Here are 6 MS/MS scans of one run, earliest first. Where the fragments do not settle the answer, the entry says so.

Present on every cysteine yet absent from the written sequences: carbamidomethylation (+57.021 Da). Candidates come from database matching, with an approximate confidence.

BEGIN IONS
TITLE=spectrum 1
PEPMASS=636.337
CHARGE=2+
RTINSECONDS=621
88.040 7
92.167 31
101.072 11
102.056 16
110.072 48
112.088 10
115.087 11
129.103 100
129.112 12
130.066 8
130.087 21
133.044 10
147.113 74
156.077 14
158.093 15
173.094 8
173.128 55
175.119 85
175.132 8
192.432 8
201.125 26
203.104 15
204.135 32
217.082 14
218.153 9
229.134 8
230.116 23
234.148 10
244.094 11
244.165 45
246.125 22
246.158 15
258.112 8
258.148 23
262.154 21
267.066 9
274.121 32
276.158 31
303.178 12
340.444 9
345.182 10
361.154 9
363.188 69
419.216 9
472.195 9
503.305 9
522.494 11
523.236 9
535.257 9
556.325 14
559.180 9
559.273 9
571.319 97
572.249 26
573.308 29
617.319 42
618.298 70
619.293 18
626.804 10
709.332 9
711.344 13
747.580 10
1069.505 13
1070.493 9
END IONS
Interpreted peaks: nothing assigned
Peptide: no peptide assigned

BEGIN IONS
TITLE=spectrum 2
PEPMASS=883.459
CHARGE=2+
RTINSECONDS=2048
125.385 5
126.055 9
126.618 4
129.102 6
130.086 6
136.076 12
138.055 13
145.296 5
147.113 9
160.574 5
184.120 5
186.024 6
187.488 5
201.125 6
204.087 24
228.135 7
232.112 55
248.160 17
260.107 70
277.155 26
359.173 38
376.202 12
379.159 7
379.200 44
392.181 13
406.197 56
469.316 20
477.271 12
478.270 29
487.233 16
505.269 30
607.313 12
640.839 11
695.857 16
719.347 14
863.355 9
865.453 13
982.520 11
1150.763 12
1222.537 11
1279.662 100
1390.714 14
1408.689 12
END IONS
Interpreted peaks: {"147.113": "y1", "469.316": "y4", "1279.662": "y12", "260.107": "b2", "359.173": "b3", "487.233": "b4", "129.102": "y1-H2O", "130.086": "y1-NH3", "695.857": "y13-NH3++", "232.112": "a2", "228.135": "internal-VQ"}
Peptide: CVVQPEAGDLNNPPKK (confidence 90%)
PTMs: only the fixed ones
Cleavages seen: 5 of 15

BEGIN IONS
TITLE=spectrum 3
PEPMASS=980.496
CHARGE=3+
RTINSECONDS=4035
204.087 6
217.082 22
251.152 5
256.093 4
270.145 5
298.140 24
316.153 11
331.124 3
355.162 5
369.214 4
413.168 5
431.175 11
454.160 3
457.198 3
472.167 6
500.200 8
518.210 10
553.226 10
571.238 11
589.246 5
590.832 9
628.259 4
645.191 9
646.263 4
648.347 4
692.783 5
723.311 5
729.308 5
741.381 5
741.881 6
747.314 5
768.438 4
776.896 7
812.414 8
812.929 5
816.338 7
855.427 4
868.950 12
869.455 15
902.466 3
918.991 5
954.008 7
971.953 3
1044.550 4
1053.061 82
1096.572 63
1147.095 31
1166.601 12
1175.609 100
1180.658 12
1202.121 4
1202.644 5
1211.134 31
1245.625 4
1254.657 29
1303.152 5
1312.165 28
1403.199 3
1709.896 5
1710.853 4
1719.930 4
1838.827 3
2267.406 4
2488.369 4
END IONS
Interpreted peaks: nothing assigned
Peptide: unknown

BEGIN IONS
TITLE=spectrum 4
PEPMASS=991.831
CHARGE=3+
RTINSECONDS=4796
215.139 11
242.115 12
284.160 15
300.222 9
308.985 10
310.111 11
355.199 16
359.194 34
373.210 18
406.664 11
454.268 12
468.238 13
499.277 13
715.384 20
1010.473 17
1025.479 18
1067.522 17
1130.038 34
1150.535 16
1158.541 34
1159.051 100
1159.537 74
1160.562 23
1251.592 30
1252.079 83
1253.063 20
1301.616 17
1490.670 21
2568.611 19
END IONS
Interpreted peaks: {"468.238": "y4", "1490.670": "y14", "1130.038": "y21++", "1158.541": "y22++", "1251.592": "y23++", "215.139": "b2", "373.210": "b4", "715.384": "b7", "284.160": "b3-H2O", "355.199": "b4-H2O", "454.268": "b5-H2O", "359.194": "internal-TSAV"}
Peptide: ITSAVWGPLGECVIAGHESGELNQYSAK (confidence 90%)
PTMs: only the fixed ones
Cleavages seen: 7 of 27

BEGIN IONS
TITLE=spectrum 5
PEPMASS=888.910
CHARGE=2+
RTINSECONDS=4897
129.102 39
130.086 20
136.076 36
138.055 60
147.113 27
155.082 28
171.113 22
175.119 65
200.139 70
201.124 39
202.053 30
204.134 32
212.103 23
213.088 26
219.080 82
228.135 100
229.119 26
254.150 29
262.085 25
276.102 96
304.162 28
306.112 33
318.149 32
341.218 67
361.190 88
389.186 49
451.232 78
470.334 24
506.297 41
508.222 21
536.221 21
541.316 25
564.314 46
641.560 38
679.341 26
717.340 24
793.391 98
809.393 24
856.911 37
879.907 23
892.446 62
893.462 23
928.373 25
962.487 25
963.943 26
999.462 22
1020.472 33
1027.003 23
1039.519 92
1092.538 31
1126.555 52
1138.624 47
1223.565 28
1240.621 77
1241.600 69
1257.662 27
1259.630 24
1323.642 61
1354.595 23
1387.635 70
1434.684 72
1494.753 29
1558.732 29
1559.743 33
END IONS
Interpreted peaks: {"175.119": "y1", "304.162": "y2", "451.232": "y3", "564.314": "y4", "679.341": "y5", "219.080": "b2", "306.112": "b3", "155.082": "b2-CH4SO", "879.907": "parent-H2O++"}
Peptide: AM[Oxidation]SIMNSFVTDIFER (confidence 70%)

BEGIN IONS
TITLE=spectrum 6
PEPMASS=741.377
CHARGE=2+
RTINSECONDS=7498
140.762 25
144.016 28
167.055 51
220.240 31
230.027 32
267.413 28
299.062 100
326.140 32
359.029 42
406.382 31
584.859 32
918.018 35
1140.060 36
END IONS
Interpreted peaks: {"326.140": "b3"}
Peptide: STHEGRLEVYYK (confidence 60%)

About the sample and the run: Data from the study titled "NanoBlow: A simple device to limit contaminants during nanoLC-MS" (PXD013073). The biological material was derived from Mus musculus. Conditions of this sample: material: brain tryptic digest; dose: 100 ng peptide injected. Enzyme: trypsin. Recorded with HCD fragmentation (instrument: Q Exactive).